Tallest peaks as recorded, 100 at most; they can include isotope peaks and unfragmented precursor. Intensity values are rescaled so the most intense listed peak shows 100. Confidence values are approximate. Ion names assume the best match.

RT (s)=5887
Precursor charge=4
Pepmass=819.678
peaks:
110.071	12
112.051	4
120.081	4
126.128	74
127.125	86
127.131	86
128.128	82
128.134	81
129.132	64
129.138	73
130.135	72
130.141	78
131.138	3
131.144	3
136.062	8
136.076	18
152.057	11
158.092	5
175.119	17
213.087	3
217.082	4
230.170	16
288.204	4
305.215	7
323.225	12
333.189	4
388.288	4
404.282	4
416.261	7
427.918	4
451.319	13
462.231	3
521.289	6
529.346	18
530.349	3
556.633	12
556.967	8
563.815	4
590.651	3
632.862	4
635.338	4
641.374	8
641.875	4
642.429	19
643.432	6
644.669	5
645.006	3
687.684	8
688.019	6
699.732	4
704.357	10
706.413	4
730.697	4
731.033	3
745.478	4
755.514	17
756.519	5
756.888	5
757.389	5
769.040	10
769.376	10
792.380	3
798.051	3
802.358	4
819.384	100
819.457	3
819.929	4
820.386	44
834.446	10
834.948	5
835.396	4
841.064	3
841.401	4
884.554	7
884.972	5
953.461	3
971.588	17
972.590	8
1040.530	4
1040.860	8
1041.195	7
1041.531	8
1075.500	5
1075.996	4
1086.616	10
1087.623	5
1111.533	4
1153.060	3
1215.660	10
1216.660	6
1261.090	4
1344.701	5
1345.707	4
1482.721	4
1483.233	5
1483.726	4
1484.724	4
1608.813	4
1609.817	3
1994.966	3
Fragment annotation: 175.119 [y1 +R], 288.204 [y2 +I], 416.261 [y3 +Q], 529.346 [y4 +L], 642.429 [y5 +L], 755.514 [y6 +L], 884.554 [y7 +E], 971.588 [y8 +S], 1086.616 [y9 +D], 1215.660 [y10 +E], 1344.701 [y11 +E], 1608.813 [y13 +TY], 1994.966 [y17], 521.289 [b2 +[TMTpro]-TD], 641.374 [b6^2], 427.918 [b6^3], 834.446 [b10^2], 556.633 [b10^3], 884.972 [b11^2 +T], 644.669 [b12^3 +Y], 687.684 [b13^3 +E], 730.697 [b14^3 +E], 1153.060 [b15^2 +D], 769.040 [b15^3], 798.051 [b16^3 +S], 1261.090 [b17^2 +E], 841.064 [b17^3], 158.092 [y1-NH3], 632.862 [b6-NH3^2], 213.087 [int. DP], 217.082 [int. DT], 136.076 [imm. Y], 305.215 [intact tag], 126.128 [reporter], 127.125 [reporter], 127.131 [reporter], 128.128 [reporter], 128.134 [reporter], 129.132 [reporter], 129.138 [reporter], 130.135 [reporter], 130.141 [reporter], 131.138 [reporter], 131.144 [reporter], 530.349 [y4 M+1], 556.967 [b10^3 M+1], 641.875 [b6^2 M+1], 643.432 [y5 M+1], 645.006 [b12^3 M+1], 688.019 [b13^3 M+1], 731.033 [b14^3 M+1], 756.519 [y6 M+1], 769.376 [b15^3 M+1], 834.948 [b10^2 M+1], 841.401 [b17^3 M+1], 972.590 [y8 M+1], 1087.623 [y9 M+1], 1216.660 [y10 M+1], 1345.707 [y11 M+1], 1609.817 [y13 M+1]
Proposed sequence: [TMTpro]-TDK[TMTpro]GRDPSSDTYEEDSELLLQIR
Confidence in the match: 99%
Mods: a TMTpro tag on the N-terminus and a TMTpro tag on K3
Chemical formula: C127[13C]14H229N33[15N]4O51
Calculated mass: 3274.6814 Da
Explained intensity: 74%
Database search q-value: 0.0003
Organism: Homo sapiens
Observed mass: 3274.683 Da

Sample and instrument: The sample was prepared from Homo sapiens. Protease: trypsin. Recorded with HCD fragmentation (instrument: Orbitrap Exploris 480).